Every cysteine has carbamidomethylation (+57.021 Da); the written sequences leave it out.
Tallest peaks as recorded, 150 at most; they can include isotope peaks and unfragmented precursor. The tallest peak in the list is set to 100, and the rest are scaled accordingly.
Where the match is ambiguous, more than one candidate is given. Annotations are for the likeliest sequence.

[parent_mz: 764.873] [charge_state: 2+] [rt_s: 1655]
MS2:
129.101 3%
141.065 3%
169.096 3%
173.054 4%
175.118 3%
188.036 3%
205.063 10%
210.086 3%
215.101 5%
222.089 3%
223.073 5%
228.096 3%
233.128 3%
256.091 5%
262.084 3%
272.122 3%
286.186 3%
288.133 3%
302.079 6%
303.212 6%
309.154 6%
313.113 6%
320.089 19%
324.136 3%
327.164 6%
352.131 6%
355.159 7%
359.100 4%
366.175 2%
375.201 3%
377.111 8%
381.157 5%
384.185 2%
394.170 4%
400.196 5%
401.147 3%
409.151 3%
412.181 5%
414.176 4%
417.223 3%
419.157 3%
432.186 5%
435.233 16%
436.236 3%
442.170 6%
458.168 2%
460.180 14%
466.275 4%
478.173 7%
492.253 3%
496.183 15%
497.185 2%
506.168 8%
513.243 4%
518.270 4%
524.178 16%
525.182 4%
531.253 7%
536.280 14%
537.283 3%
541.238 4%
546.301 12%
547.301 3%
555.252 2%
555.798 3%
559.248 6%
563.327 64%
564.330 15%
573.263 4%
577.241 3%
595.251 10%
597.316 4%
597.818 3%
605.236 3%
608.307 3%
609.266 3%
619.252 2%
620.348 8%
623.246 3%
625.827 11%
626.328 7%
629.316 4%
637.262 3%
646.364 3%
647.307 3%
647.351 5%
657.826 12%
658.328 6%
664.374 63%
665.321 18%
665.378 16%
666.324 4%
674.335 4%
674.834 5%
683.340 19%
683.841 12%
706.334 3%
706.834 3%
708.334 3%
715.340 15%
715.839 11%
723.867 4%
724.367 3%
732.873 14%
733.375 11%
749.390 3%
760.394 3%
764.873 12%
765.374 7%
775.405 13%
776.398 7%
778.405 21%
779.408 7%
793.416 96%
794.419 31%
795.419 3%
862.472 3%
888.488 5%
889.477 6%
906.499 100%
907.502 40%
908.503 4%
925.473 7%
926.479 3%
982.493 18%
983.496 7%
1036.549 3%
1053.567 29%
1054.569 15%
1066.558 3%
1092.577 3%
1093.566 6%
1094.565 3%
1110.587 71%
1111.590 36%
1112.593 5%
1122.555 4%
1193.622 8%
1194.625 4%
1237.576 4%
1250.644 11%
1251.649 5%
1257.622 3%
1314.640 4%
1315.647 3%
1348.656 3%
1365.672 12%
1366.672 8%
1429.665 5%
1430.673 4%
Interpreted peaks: y1-H2O 129.101, internal N[Deamidated]G 173.054, internal GM[Oxidation] 205.063, b2 215.101, internal GM[Oxidation]G 262.084, b3 272.122, y2-NH3 286.186, y2 303.212, internal N[Deamidated]GM[Oxidation] 320.089, internal M[Oxidation]GF 352.131, b4-CH4SO 355.159, internal N[Deamidated]GM[Oxidation]G 377.111, b4-H2O 401.147, internal GM[Oxidation]GF 409.151, b5-CH4SO 412.181, internal PYR 417.223, b4 419.157, b5-H2O 458.168, y3 466.275, internal TPYR 518.270, y4-NH3 546.301, y4-NH3 13C 547.301, y9^2+ 555.798, b6-CH4SO 559.248, y4 563.327, y4 13C 564.330, a6 595.251, y10-CH4SO^2+ 597.316, y10-CH4SO^2+ 13C 597.818, b6-H2O 605.236, b6 623.246, y11-CH4SO^2+ 625.827, y11-CH4SO^2+ 13C 626.328, y10^2+ 629.316, y5-H2O 646.364, y5-NH3 647.351, y11^2+ 657.826, y11^2+ 13C 658.328, y5 664.374, y5 13C 665.378, y12-CH4SO^2+ 683.340, y12-CH4SO^2+ 13C 683.841, y12-H2O^2+ 706.334, y12-H2O^2+ 13C 706.834, y12^2+ 715.340, y12^2+ 13C 715.839, precursor-CH4SO^2+ 732.873, precursor-CH4SO^2+ 13C 733.375, precursor^2+ 764.873, precursor^2+ 13C 765.374, y6-H2O 775.405, y6 793.416, y6 13C 794.419, y6 13C2 795.419, y7-H2O 888.488, y7-NH3 889.477, y7 906.499, y7 13C 907.502, y7 13C2 908.503, y8-NH3 1036.549, y8 1053.567, y8 13C 1054.569, y9-H2O 1092.577, y9-NH3 1093.566, y9-NH3 13C 1094.565, y9 1110.587, y9 13C 1111.590, y9 13C2 1112.593, y10-CH4SO 1193.622, y10-CH4SO 13C 1194.625, y11-CH4SO 1250.644, y11-CH4SO 13C 1251.649, y10 1257.622, y11 1314.640, y11 13C 1315.647, y12-CH4SO 1365.672, y12-CH4SO 13C 1366.672, y12 1429.665, y12 13C 1430.673
Match: VN[Deamidated]GM[Oxidation]GFIETPYRK
Confidence: 99%
Mods: deamidation on N2 and oxidation on M4
Theoretical neutral mass: 1527.7392 Da
Intensity explained: 72%
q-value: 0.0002
Taxon: Flavobacterium johnsoniae

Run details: Sample source (organism): Flavobacterium johnsoniae UW101. Sample details: strain: UW101; material: soluble fraction; extract: SDS-PAGE gel bands, trypsin digest. Digestion: trypsin. The peptides were measured on Orbitrap Fusion Lumos.